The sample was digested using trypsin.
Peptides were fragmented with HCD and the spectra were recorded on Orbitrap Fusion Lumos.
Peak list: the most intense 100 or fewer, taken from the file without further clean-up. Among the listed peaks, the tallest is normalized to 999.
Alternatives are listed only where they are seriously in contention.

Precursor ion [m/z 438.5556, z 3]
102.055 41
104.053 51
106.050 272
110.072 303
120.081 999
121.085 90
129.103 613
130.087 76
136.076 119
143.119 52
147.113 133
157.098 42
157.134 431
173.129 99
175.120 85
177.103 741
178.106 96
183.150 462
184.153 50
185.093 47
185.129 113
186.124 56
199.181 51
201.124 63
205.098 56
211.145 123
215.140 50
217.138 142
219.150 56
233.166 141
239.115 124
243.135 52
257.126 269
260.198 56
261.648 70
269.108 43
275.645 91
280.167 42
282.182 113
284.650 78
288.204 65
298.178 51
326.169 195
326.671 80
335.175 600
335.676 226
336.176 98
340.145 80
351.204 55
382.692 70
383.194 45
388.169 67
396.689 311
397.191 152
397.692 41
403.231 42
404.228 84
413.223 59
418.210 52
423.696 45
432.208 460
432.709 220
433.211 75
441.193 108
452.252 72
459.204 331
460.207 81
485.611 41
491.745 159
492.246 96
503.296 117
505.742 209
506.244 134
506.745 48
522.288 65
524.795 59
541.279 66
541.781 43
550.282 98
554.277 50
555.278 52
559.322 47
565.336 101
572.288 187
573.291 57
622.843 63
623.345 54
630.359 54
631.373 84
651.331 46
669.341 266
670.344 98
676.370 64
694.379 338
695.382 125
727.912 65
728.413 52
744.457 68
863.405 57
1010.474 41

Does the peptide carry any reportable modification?
Modifications to report: none.

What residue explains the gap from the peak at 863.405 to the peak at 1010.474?
The gap amounts to 147.069; the matching residue is phenylalanine (F) at residue mass 147.068.

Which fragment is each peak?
{"120.081": "imm F", "432.208": "b7^2", "396.689": "b6^2", "110.072": "imm H", "106.050": "y1", "432.709": "b7^2+i", "505.742": "b8^2", "397.191": "b6^2+i", "506.244": "b8^2+i", "136.076": "imm Y", "121.085": "imm F+i", "433.211": "b7^2+2i", "863.405": "b7", "555.278": "b9^2", "506.745": "b8^2+2i", "423.696": "b7-NH3^2", "397.692": "b6^2+2i", "102.055": "imm E", "1010.474": "b8"}

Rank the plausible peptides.
* KYEFSHAFVVS: strong

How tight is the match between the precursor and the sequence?
The calculated m/z is 438.5557, so the error is -0.2 ppm.

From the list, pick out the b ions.
b6, b7, b8 and b9.

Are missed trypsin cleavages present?
It contains 1, located after K1.

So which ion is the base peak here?
mz=120.081; ion=imm F; description=the immonium ion of phenylalanine